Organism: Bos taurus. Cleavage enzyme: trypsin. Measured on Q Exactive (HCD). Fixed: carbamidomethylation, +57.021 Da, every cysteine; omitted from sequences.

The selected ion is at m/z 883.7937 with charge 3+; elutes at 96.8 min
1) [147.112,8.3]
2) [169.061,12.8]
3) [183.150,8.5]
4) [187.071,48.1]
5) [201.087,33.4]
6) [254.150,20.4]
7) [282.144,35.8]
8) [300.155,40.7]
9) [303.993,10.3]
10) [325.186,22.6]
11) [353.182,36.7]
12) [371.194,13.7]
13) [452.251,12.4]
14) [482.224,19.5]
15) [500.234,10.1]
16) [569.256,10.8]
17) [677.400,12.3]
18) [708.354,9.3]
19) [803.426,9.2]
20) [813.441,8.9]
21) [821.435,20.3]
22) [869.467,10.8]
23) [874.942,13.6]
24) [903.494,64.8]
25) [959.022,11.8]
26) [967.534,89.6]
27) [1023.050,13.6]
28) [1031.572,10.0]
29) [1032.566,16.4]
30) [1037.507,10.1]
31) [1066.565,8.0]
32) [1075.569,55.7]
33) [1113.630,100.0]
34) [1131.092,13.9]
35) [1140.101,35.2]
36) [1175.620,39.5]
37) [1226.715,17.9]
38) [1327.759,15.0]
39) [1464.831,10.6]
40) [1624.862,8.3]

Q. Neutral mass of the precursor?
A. Neutral mass: 2648.359 Da; formula: (m/z − 1.00728) × 3.

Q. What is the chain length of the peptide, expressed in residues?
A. Length: 24 residues.

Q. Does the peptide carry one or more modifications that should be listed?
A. No modifications to list.

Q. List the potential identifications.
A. EGLAESEPVICHTLPLPEGFQVVK [secure]

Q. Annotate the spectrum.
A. 147.112 [y_1]; 169.061 [b_2-H2O]; 187.071 [b_2]; 201.087 [int(AE)]; 282.144 [b_3-H2O]; 300.155 [b_3]; 353.182 [b_4-H2O]; 371.194 [b_4]; 452.251 [y_8^2]; 482.224 [b_5-H2O]; 500.234 [b_5]; 569.256 [b_6-H2O]; 677.400 [y_6]; 708.354 [int(PVICHT)]; 869.467 [y_15^2]; 903.494 [y_8]; 959.022 [y_17-NH3^2]; 967.534 [y_17^2]; 1023.050 [y_18-H2O^2]; 1066.565 [y_19-H2O^2]; 1075.569 [y_19^2]; 1113.630 [y_10]; 1131.092 [y_20-H2O^2]; 1140.101 [y_20^2]; 1175.620 [y_21^2]; 1226.715 [y_11]; 1327.759 [y_12]; 1464.831 [y_13]; 1624.862 [y_14]

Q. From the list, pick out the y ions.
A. y1, y6, y8, y10, y11, y12, y13, y14, y15, y17, y19, y20 and y21.

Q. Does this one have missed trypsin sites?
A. No missed cleavages.

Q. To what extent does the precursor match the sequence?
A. The error is +2.7 ppm relative to the theoretical m/z of 883.7913.

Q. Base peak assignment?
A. m/z 1113.630 = y_10; the last 10 residues (PLPEGFQVVK), charge 1+.